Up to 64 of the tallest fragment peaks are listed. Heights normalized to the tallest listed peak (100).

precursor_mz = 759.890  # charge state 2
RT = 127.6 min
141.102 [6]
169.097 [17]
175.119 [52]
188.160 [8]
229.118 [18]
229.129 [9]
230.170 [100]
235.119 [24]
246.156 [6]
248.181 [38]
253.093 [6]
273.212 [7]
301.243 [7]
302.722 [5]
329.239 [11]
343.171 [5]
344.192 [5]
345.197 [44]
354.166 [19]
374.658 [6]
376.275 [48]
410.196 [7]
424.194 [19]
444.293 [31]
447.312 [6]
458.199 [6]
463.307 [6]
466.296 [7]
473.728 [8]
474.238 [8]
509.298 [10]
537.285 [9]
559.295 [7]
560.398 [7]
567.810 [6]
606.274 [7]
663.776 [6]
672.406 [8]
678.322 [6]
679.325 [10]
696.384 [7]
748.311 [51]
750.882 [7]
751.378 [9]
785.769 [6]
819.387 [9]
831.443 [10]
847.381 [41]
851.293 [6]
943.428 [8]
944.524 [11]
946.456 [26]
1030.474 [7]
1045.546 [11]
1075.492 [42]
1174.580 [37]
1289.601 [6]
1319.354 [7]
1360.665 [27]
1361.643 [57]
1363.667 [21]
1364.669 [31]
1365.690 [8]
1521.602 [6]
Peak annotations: 175.119 y(1), 229.129 y(2)-17, 230.170 cleaved tag, 246.156 y(2), 345.197 b(1), 444.293 y(4), 474.238 b(2), 606.274 a(3), 672.406 y(6), 748.311 b(4), 750.882 precursor-18^2+, 751.378 precursor-17^2+, 819.387 a(5), 847.381 b(5), 946.456 b(6), 1045.546 y(9), 1075.492 b(7)
Plausible peptides: {"[+229.1629]-DEC[+57.0215]NVVEVVAR": 0.99}
Modifications: a TMT 6/10/11-plex tag on the N-terminus and carbamidomethylation on C3; Monoisotopic mass: 1517.7711 Da; Intensity explained: 43%; Bond coverage: 8 of 10; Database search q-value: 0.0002; From protein: Nucleoplasmin-3 (NPM3, O75607); Location: 77-87; Organism: Homo sapiens

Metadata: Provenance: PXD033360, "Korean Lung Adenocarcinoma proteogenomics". Taxon: Homo sapiens. Conditions of this sample: material: lung tissue; clinical group: never-smoker lung adenocarcinoma without EGFR or ALK alteration; extract: tryptic peptides, high-pH reversed-phase fraction, global proteome; fraction: 10. The protease here was trypsin. Measured on Q Exactive (HCD).